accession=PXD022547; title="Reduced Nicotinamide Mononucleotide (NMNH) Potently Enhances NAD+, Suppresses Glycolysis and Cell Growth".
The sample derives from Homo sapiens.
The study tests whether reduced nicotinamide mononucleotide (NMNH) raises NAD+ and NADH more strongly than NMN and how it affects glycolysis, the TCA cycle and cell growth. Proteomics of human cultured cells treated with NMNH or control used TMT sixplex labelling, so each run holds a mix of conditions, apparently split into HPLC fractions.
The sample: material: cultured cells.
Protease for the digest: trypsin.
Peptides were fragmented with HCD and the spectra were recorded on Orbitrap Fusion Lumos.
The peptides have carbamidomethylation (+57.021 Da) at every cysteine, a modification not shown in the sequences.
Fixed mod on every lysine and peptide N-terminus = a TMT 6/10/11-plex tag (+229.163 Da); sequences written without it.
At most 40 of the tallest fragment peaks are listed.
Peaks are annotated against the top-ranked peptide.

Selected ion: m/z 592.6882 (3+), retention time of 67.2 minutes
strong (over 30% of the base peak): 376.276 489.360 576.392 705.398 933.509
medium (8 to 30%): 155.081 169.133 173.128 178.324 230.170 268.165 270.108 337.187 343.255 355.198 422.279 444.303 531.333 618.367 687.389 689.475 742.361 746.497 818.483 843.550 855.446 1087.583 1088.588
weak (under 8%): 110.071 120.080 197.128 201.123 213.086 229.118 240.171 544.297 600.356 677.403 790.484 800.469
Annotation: 376.276 y1; 489.360 y2; 576.392 y3; 689.475 y4; 746.497 y5; 843.550 y6; 422.279 y6^2; 343.255 b1; 444.303 b2; 531.333 b3; 618.367 b4; 705.398 b5; 818.483 b6; 933.509 b7; 1087.583 b9; 600.356 b4-H2O; 687.389 b5-H2O; 800.469 b6-H2O; 677.403 a5; 790.484 a6; 155.081 int(PG); 173.128 int(SI-CO); 201.123 int(SI); 213.086 int(DP); 229.118 int(ID); 268.165 int(PGL); 270.108 int(DPG); 355.198 int(PGLS); 230.170 tag ion; 1088.588 b9+i
Match: LTSSSIDPGLSIK - confident
PTMs: only the fixed ones
Formula: C73[13C]8H140N16[15N]2O25
Precursor mass error: -1.0 ppm
Bond coverage: 12 of 12
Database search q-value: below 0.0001
Protein match: Deoxynucleotidyltransferase terminal-interacting protein 2 (DNTTIP2, Q5QJE6)
Order taken from the database: none